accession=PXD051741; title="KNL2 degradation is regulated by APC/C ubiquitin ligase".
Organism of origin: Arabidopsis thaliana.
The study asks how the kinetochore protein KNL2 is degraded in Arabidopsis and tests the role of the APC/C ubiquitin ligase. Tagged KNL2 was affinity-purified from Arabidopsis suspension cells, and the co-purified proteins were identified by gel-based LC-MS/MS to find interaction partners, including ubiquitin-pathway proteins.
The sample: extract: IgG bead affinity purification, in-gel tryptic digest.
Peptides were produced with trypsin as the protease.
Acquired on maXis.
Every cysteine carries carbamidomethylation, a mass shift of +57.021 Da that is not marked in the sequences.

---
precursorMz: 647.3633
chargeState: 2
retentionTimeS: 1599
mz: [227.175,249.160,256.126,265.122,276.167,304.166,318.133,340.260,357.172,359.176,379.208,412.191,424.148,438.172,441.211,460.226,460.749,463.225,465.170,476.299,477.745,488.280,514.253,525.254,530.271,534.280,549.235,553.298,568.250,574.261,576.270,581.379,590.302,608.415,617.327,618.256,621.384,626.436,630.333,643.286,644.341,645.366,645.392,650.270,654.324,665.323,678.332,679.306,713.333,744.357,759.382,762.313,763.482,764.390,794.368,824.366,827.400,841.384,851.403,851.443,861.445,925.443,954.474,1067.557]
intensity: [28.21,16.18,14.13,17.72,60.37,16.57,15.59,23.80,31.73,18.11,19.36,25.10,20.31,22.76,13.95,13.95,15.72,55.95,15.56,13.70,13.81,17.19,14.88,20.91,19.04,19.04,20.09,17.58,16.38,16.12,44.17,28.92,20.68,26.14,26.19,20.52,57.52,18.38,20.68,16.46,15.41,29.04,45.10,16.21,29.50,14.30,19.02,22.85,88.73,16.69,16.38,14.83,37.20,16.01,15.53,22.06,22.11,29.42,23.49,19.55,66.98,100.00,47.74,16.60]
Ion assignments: 276.167 y(2) +TR, 576.270 y(5) +GQD, 713.333 y(6) +H, 357.172 y(6)(2+), 841.384 y(7) +Q, 954.474 y(8) +L, 477.745 y(8)(2+), 1067.557 y(9) +I, 534.280 y(9)(2+), 227.175 b(2) +LL, 340.260 b(3) +I, 824.366 y(7)-NH3, 412.191 y(7)-H2O(2+), 379.208 LQH internal, 438.172 HGQD internal
Possible peptides:
1. LLILQHGQDTR (confidence 90%)
Modifications: none; Precursor error: -6.2 ppm; Neutral mass: 1292.712 Da; Stretches of unproven order: G7-D9, T10-R11